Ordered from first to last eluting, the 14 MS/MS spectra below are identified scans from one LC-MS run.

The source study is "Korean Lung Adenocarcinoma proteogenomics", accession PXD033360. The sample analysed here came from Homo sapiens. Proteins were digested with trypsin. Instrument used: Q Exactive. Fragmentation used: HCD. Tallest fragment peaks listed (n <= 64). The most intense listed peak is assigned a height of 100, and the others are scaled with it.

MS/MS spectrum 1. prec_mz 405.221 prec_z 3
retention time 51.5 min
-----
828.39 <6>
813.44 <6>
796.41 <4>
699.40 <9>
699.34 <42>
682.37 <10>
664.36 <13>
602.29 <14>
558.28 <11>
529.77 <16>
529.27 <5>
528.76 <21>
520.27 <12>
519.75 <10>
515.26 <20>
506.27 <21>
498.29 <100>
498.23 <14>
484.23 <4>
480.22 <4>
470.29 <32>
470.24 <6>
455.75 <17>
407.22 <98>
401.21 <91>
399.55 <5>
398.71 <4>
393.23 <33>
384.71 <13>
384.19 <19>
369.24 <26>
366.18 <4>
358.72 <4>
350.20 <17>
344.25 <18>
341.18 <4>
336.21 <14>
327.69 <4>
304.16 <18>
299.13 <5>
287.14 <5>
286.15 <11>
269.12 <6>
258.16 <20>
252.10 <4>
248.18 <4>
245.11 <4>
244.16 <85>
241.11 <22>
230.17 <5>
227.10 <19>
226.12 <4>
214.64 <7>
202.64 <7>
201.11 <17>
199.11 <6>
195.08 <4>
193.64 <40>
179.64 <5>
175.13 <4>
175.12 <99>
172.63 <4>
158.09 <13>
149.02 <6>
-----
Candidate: [TMT6plex]-REPSNPER (prob. 99%)
Specificity: one end was not made by the enzyme
What each peak is:
158.09,y1-NH3
175.12,y1
193.64,b1^2+
199.11,int. EP-CO
201.11,y3^2+
227.10,int. EP
230.17,tag ion
258.16,b2^2+
286.15,y2-H2O
287.14,y2-NH3
299.13,int. PSN
304.16,y2
350.20,b4^2+
384.19,y3-NH3
398.71,b5-NH3^2+
399.55,precursor-NH3^3+
401.21,y3
407.22,b5^2+
455.75,b6^2+
498.23,y4-NH3
498.29,b2-NH3
515.26,y4
520.27,b7^2+
602.29,y5
682.37,b4-NH3
699.34,y6
699.40,b4
796.41,b5-NH3
813.44,b5
828.39,y7

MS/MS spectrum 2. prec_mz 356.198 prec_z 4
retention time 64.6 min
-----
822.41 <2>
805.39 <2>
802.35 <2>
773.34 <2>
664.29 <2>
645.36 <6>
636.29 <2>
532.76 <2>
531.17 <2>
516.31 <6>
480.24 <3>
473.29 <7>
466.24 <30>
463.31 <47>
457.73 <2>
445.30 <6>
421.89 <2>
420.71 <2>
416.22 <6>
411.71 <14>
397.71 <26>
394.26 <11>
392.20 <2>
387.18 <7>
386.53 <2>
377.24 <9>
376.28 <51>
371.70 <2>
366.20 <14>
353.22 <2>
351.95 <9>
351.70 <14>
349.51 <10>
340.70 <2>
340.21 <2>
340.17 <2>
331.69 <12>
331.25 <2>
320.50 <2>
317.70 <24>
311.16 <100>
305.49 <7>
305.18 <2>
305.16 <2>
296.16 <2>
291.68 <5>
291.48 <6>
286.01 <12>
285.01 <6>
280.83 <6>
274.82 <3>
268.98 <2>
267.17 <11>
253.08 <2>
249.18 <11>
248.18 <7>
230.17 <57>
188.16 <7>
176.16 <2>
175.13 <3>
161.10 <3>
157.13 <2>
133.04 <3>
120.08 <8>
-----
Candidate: [TMT6plex]-FREC[Carbamidomethyl]HSK[TMT6plex] (prob. 99%)
Specificity: one end was not made by the enzyme
What each peak is:
120.08,F immonium
133.04,C(cam) immonium
230.17,tag ion
267.17,b2^2+
291.68,y3-H2O^2+
320.50,b5^3+
331.69,b3^2+
349.51,b6^3+
351.70,precursor-H2O^4+
351.95,precursor-H2O^4+ 13C
371.70,y4-H2O^2+
376.28,y1
377.24,b1
411.71,b4^2+
445.30,y2-H2O
463.31,y2
480.24,b5^2+
516.31,b2-NH3
645.36,b3-NH3
805.39,b4-NH3
822.41,b4

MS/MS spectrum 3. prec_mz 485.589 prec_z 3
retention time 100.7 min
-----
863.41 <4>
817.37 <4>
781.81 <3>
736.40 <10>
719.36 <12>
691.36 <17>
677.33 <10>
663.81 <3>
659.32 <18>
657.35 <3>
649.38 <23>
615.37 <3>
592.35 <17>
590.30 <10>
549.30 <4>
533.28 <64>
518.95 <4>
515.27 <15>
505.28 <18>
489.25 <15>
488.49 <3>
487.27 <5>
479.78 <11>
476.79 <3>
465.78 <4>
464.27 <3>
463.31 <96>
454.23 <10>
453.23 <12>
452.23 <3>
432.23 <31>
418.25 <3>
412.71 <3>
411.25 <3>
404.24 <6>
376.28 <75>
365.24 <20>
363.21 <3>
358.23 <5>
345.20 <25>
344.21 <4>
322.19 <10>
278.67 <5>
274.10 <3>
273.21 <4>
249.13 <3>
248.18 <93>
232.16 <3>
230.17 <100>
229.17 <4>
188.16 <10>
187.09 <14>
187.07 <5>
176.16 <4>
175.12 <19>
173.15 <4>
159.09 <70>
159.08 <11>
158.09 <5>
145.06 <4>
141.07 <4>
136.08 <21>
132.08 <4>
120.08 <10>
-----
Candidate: [TMT6plex]-N[Deamidated]STWSGESK[TMT6plex] (prob. 98%)
What each peak is:
145.06,int. SG
159.08,int. GE-CO
159.09,W immonium
187.07,int. GE
230.17,tag ion
232.16,y2^2+
274.10,int. SGE
345.20,b1
376.28,y1
404.24,a2
432.23,b2
453.23,y6-NH3^2+
463.31,y2
505.28,a3
515.27,b3-H2O
533.28,b3
592.35,y3
649.38,y4
691.36,a4
719.36,b4
736.40,y5
863.41,b6

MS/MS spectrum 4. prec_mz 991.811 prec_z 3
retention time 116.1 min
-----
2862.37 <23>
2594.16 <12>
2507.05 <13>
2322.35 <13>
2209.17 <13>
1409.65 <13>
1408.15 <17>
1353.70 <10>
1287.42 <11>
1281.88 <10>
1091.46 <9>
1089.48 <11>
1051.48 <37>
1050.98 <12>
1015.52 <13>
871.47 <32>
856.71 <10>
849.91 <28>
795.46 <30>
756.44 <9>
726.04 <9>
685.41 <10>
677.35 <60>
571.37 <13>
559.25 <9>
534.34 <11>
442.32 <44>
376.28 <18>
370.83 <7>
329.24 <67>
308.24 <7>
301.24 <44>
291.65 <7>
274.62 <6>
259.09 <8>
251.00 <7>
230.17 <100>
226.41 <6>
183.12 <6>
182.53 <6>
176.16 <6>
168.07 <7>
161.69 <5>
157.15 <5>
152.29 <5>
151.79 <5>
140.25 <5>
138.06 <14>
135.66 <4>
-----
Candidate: [TMT6plex]-VIENADGSEEETDTRDADFNGTK[TMT6plex] selected as M+2 (prob. 99%)
What each peak is:
230.17,tag ion
259.09,int. EE
301.24,a1
329.24,b1
376.28,y1
442.32,b2
534.34,y3
571.37,b3
677.35,y10^2+
685.41,b4
756.44,b5
795.46,y5
849.91,y13^2+
871.47,b6
1015.52,b8
1050.98,y17^2+
1051.48,y17^2+ 13C
1353.70,y10

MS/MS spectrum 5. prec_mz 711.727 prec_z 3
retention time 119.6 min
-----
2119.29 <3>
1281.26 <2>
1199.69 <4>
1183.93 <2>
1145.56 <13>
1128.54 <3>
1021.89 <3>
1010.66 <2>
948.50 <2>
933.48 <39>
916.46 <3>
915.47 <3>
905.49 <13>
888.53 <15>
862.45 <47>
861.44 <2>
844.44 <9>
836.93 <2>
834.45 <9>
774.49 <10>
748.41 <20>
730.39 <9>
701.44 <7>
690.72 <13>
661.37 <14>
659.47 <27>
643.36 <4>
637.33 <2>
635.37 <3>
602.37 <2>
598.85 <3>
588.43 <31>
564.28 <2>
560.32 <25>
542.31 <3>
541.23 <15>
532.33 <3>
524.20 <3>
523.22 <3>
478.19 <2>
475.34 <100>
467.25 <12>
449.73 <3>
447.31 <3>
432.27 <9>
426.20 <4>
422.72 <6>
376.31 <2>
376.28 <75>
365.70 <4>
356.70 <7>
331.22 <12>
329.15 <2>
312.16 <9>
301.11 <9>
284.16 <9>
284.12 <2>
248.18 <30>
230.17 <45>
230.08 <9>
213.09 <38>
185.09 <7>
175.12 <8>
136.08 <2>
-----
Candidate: [TMT6plex]-TTQTSNAPDVNDAIVK[TMT6plex] selected as M+1 (prob. 99%)
What each peak is:
185.09,int. PD-CO
213.09,int. PD
230.08,int. ND
230.17,tag ion
284.12,int. APD
301.11,int. NDA
312.16,int. PDV
329.15,int. DVN
331.22,b1
376.28,y1
426.20,int. PDVN
432.27,b2
475.34,y2
532.33,a3
541.23,int. PDVND
542.31,b3-H2O
560.32,b3
588.43,y3
643.36,b4-H2O
659.47,y4
661.37,b4
730.39,b5-H2O
748.41,b5
774.49,y5
834.45,a6
844.44,b6-H2O
862.45,b6
888.53,y6
905.49,a7
915.47,b7-H2O
916.46,b7-NH3
933.48,b7
1128.54,b9-NH3
1145.56,b9
1199.69,y9

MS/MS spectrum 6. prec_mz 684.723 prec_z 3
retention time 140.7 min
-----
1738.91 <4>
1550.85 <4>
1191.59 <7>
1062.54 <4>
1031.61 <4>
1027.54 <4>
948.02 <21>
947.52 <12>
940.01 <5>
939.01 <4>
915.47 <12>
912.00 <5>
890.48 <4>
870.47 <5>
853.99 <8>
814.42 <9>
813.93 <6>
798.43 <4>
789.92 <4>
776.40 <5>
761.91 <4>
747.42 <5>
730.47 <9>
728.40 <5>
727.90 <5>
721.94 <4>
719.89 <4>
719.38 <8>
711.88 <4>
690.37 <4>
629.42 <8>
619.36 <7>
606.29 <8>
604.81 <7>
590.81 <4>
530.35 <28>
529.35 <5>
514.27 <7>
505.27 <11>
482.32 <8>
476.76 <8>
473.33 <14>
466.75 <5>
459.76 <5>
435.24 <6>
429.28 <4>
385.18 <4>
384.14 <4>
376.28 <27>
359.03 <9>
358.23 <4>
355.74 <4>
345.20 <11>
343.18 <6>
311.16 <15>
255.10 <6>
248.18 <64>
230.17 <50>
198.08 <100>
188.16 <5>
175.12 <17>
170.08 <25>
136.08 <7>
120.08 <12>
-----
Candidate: [TMT6plex]-DSSSLGRFEITVGPK[TMT6plex] selected as M+1 (prob. 99%)
What each peak is:
120.08,F immonium
230.17,tag ion
345.20,b1
376.28,y1
466.75,b7^2+
473.33,y2
530.35,y3
604.81,b9^2+
606.29,b4
629.42,y4
711.88,b11^2+
719.38,b5
730.47,y5
776.40,b6
789.92,b13^2+
853.99,y14^2+
915.47,b7-NH3
1062.54,b8-NH3
1191.59,b9-NH3

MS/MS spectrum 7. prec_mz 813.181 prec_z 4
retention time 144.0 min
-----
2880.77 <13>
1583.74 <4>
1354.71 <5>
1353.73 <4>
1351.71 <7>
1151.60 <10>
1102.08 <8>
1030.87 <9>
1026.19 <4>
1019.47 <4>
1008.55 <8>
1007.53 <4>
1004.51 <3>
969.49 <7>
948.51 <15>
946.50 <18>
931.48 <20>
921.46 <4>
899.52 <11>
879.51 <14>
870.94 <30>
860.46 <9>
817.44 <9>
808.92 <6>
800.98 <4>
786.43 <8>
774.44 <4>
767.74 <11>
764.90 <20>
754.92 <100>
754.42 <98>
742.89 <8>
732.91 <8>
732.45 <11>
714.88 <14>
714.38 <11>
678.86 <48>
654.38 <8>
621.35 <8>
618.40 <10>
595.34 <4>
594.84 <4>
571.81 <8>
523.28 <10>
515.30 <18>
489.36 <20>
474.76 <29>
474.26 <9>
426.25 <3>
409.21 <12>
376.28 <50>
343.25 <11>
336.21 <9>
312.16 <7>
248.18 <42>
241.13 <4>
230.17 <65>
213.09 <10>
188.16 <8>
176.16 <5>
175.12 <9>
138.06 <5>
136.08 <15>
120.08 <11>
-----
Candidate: [TMT6plex]-LGDRYNPPVDATPDTRELEFNEIK[TMT6plex] selected as M+2 (prob. 99%)
What each peak is:
120.08,F immonium
136.08,Y immonium
213.09,int. PD
230.17,tag ion
312.16,int. PVD
336.21,b4^2+
343.25,b1
376.28,y1
409.21,int. PPVD
474.76,b6^2+
489.36,y2
515.30,b3
523.28,b7^2+
571.81,b8^2+
618.40,y3
621.35,b9^2+
654.38,b4-NH3
678.86,b10^2+
714.38,b11^2+
714.88,b11^2+ 13C
732.45,y4
754.42,y10^2+
754.92,y10^2+ 13C
764.90,b12^2+
817.44,b5-NH3
860.46,y12^2+
870.94,b14^2+
879.51,y5
921.46,b15^2+
931.48,b6-NH3
946.50,y14^2+
948.51,b6
1008.55,y6
1102.08,y17^2+

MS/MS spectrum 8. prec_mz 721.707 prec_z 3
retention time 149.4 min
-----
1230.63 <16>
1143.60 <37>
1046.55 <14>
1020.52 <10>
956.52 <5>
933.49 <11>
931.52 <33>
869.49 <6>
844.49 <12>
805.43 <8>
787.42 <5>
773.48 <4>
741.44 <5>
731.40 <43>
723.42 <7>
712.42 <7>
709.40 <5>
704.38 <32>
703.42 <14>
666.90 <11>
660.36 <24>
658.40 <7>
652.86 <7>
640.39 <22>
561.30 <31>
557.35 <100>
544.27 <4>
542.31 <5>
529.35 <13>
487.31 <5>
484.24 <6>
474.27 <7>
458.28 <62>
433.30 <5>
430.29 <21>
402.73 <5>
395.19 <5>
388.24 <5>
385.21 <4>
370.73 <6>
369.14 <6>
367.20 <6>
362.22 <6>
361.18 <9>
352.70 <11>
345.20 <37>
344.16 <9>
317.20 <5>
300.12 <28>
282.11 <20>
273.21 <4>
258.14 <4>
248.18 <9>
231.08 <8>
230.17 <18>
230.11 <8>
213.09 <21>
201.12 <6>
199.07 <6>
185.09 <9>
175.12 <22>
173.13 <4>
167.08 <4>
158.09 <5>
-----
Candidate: [TMT6plex]-DIVM[Oxidation]TQSPDSLAVSLGER (prob. 99%)
Specificity: one end was not made by the enzyme
What each peak is:
158.09,y1-NH3
167.08,int. SP-H2O
173.13,int. SL-CO
175.12,y1
185.09,int. SP
201.12,int. SL
213.09,int. PD
230.11,int. TQ
230.17,tag ion
258.14,int. AVS
282.11,int. SPD-H2O
300.12,int. SPD
317.20,a1
344.16,y3-NH3
345.20,b1
361.18,y3
430.29,a2
458.28,b2
474.27,y4
484.24,int. PDSLA
529.35,a3
544.27,y5-NH3
557.35,b3
561.30,y5
640.39,b4-CH4SO
660.36,y6
704.38,b4
731.40,y7
741.44,b5-CH4SO
787.42,b5-H2O
805.43,b5
844.49,y8
869.49,b6-CH4SO
931.52,y9
933.49,b6
956.52,b7-CH4SO
1020.52,b7
1046.55,y10
1143.60,y11
1230.63,y12

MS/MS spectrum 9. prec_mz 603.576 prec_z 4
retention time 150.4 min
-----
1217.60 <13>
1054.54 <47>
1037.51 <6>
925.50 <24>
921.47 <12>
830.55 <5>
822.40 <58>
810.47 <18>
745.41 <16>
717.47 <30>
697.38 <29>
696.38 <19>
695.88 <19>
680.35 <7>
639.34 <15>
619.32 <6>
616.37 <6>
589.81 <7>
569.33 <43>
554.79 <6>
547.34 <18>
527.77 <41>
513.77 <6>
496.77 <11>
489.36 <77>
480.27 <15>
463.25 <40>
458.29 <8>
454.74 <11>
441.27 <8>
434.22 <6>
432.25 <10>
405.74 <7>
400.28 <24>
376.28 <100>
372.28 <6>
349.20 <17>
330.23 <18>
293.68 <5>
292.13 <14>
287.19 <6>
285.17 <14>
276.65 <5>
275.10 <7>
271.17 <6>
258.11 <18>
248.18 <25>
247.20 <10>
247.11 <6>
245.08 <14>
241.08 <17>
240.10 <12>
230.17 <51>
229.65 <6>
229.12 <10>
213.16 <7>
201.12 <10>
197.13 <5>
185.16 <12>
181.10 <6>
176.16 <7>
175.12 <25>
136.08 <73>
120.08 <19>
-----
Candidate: [TMT6plex]-GLFC[Carbamidomethyl]DVVLVADEQRVPAHR selected as M+1 (prob. 99%)
What each peak is:
120.08,F immonium
175.12,y1
230.17,tag ion
287.19,b1
372.28,a2
400.28,b2
432.25,y7^2+
480.27,y4
496.77,y8^2+
547.34,b3
589.81,y10^2+
639.34,y11^2+
695.88,y12^2+
696.38,y12^2+ 13C
745.41,y13^2+
822.40,b5
921.47,b6

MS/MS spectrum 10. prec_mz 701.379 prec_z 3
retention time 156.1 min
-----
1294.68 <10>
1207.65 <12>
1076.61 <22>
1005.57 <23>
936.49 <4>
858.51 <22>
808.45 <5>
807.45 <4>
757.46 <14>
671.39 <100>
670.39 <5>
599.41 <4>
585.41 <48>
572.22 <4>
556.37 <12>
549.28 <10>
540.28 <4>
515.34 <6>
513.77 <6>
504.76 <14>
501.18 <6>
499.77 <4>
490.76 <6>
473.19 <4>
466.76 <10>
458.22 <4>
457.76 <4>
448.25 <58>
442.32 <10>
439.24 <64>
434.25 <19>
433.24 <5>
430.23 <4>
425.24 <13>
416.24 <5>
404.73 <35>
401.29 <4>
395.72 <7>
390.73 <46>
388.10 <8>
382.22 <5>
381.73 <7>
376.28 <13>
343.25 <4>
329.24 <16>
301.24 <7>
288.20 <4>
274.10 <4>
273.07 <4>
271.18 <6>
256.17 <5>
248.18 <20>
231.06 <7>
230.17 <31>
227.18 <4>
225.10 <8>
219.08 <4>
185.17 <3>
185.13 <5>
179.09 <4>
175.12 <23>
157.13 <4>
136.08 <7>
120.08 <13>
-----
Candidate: [TMT6plex]-VLNDHSMAFTGDALLIR (prob. 99%)
Specificity: one end was not made by the enzyme
What each peak is:
120.08,F immonium
157.13,int. AL-CO
175.12,y1
185.13,int. AL
219.08,int. SM
225.10,int. HS
227.18,int. LL
230.17,tag ion
271.18,y2-NH3
274.10,int. TGD
288.20,y2
301.24,a1
329.24,b1
395.72,b5-H2O^2+
401.29,y3
404.73,b5^2+
439.24,b6-H2O^2+
442.32,b2
448.25,b6^2+
504.76,b7-H2O^2+
513.77,b7^2+
540.28,b8-H2O^2+
549.28,b8^2+
556.37,b3
585.41,y5
671.39,b4
757.46,y7
808.45,b5
858.51,y8
1005.57,y9
1076.61,y10
1207.65,y11
1294.68,y12

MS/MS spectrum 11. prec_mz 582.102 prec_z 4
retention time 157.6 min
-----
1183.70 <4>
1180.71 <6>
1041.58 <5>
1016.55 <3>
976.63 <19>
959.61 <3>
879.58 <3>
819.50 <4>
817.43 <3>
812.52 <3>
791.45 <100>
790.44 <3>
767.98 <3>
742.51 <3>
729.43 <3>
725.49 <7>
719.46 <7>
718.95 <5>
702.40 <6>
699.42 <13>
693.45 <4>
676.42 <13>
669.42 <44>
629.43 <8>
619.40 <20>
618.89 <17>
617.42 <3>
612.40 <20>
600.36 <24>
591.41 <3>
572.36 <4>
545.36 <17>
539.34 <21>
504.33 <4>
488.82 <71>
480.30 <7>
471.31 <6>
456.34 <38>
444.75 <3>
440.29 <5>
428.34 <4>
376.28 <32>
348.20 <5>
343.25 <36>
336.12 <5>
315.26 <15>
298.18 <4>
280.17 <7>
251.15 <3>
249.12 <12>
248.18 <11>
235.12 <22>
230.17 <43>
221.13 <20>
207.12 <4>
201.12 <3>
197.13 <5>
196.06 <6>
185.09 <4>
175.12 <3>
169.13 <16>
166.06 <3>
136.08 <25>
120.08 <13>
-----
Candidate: [TMT6plex]-IIYGDPVTFLPHLPRK[TMT6plex] selected as M+1 (prob. 99%)
What each peak is:
120.08,F immonium
136.08,Y immonium
169.13,int. PV-CO
197.13,int. PV
201.12,int. VT
207.12,int. PH-CO
221.13,int. TF-CO
230.17,tag ion
235.12,int. PH
249.12,int. TF
251.15,int. HL
280.17,int. PVT-H2O
298.18,int. PVT
315.26,a1
336.12,int. YGD
343.25,b1
348.20,int. LPH
376.28,y1
428.34,a2
440.29,y5^2+
456.34,b2
480.30,y6-NH3^2+
488.82,y6^2+
545.36,y7^2+
591.41,a3
612.40,y3-NH3
618.89,y8^2+
619.40,b3
629.43,y3
669.42,y9^2+
676.42,b4
718.95,y10^2+
719.46,y10^2+ 13C
725.49,y4-NH3
742.51,y4
791.45,b5
879.58,y5
959.61,y6-NH3
976.63,y6

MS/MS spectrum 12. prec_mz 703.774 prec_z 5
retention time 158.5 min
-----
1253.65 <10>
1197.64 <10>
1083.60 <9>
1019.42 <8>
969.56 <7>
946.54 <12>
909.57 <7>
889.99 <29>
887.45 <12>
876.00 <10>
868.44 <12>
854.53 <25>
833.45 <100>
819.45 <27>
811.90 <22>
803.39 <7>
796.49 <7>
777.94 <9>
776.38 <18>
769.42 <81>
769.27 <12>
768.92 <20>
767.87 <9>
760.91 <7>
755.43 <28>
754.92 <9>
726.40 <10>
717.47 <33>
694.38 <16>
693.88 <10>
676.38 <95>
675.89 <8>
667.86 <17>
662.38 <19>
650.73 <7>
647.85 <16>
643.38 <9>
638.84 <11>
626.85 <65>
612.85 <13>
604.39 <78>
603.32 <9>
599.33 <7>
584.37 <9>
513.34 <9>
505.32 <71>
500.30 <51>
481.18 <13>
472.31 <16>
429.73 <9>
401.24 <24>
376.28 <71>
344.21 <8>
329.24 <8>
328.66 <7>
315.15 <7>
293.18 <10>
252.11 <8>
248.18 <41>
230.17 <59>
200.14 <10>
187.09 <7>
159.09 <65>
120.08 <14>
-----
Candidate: [TMT6plex]-NGVPEALRGEVWQLLAGC[Carbamidomethyl]HNNDHLVEK[TMT6plex] selected as M+1 (prob. 99%)
What each peak is:
159.09,W immonium
230.17,tag ion
252.11,int. HN
315.15,int. WQ
344.21,b1
376.28,y1
401.24,b2
472.31,a3
481.18,int. HNND
500.30,b3
505.32,y2
599.33,y8^2+
604.39,y3
626.85,b10^2+
667.86,y9^2+
676.38,b11^2+
717.47,y4
726.40,b5
760.91,b12-NH3^2+
767.87,y11-NH3^2+
769.42,b12^2+
776.38,y11^2+
803.39,y12-NH3^2+
811.90,y12^2+
833.45,b13^2+
854.53,y5
868.44,y13^2+
887.45,b22^3+
889.99,b14^2+
946.54,b15^2+
969.56,y6
1083.60,y7
1197.64,y8

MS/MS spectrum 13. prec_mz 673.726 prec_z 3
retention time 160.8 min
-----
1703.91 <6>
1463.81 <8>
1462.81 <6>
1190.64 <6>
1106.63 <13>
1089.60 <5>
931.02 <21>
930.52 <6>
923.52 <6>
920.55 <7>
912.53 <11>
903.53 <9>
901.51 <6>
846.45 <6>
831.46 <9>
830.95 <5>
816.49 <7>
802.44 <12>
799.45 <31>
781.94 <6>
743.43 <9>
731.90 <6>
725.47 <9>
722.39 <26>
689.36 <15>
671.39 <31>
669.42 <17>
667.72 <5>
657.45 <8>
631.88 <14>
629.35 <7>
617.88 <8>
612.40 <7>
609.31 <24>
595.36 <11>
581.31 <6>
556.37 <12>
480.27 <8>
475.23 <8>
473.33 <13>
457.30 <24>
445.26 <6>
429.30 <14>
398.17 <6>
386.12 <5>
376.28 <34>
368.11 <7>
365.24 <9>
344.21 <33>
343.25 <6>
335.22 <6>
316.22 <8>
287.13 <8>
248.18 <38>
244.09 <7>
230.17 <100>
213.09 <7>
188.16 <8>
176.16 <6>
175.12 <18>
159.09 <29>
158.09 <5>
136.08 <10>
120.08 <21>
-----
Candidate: [TMT6plex]-NIVDQIWSFGPRK[TMT6plex] selected as M+1 (prob. 98%)
What each peak is:
120.08,F immonium
159.09,W immonium
230.17,tag ion
244.09,int. DQ
316.22,a1
335.22,y4-NH3^2+
344.21,b1
376.28,y1
429.30,a2
457.30,b2
556.37,b3
612.40,y3-NH3
667.72,precursor-NH3^3+
669.42,y4-NH3
671.39,b4
731.90,y10^2+
799.45,b5
816.49,y5-NH3
903.53,y6-NH3
912.53,b6
920.55,y6
1089.60,y7-NH3
1106.63,y7
1462.81,y10
1463.81,y10 13C

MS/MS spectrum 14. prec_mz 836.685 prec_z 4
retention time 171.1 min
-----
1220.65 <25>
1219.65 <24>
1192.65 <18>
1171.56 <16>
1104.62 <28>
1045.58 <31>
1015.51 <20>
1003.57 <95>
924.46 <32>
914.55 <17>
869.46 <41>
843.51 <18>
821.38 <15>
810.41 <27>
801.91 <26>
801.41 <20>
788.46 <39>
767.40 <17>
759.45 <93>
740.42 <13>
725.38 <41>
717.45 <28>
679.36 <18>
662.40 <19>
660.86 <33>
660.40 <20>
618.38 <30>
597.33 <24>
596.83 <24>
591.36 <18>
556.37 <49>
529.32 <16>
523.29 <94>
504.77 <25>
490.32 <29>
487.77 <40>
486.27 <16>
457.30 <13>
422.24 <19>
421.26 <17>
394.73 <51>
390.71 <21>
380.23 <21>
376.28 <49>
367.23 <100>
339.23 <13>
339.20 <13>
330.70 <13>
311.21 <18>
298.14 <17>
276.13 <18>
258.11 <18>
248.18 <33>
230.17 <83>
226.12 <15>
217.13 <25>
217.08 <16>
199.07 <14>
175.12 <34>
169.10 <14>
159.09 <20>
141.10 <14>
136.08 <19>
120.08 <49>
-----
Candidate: [TMT6plex]-HPPVQWAFQETSVESAVDTPFPAGIFVR selected as M+2 (prob. 99%)
What each peak is:
120.08,F immonium
141.10,int. PA-CO
159.09,W immonium
169.10,int. PA
175.12,y1
199.07,int. ES-H2O
217.08,int. ES
226.12,int. PAG
230.17,tag ion
258.11,int. QE
276.13,int. FQ
330.70,b4^2+
339.20,int. PAGI
339.23,a1
367.23,b1
380.23,y7^2+
394.73,b5^2+
421.26,y3
422.24,int. PPVQ
486.27,int. PAGIF
487.77,b6^2+
523.29,b7^2+
591.36,y5
596.83,b8^2+
597.33,b8^2+ 13C
660.40,b4
660.86,b9^2+
662.40,y6
679.36,int. PPVQWA
725.38,b10^2+
759.45,y7
788.46,b5
810.41,b12-H2O^2+
1003.57,y9
1045.58,b7
1104.62,y10
1192.65,b8
1219.65,y11
1220.65,y11 13C